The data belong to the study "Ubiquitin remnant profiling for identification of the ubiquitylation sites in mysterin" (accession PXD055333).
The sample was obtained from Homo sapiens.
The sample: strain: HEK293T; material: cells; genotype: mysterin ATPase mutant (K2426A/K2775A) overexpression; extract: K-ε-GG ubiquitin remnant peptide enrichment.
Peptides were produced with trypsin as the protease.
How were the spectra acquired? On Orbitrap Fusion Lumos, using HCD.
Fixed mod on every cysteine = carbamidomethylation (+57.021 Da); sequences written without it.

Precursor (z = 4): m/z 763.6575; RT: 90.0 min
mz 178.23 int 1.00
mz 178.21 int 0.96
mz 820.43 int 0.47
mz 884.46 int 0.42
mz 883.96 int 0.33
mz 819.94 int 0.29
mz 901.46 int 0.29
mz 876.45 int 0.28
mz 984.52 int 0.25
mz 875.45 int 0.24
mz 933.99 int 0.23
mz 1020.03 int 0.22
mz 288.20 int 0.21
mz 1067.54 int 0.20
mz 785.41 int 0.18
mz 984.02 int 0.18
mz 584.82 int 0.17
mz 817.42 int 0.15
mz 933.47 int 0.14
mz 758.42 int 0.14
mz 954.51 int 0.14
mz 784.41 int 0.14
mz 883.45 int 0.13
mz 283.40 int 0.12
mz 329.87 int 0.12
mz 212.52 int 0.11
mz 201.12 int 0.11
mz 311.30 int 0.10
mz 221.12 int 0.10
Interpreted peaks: 288.20: y2 +LR, 817.42: y7, 784.41: y14²⁺, 819.94: y15²⁺ +A, 883.96: y16²⁺ +Q, 984.02: y18²⁺ +TV, 201.12: b2 +LS, 901.46: b7, 875.45: y16-NH3²⁺, 883.45: b7-H2O, 584.82: b10-H2O²⁺, 984.52: b18-NH3²⁺, 820.43: y15²⁺ M+1, 884.46: y16²⁺ M+1
Candidate sequences:
#1 LSK[GG]EETVLATVQALQTASHLSQQADLR: probable, 90%
Modifications: a diglycine remnant of ubiquitin on K3; Calculated monoisotopic mass: 3050.5996 Da; Explained intensity: 45%; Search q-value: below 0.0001; Neutral mass: 3050.601 Da; Stretches of unproven order: L1-S2, K3-V7, L8-A9, T10-V11, L14-L20, S21-D25, L26-R27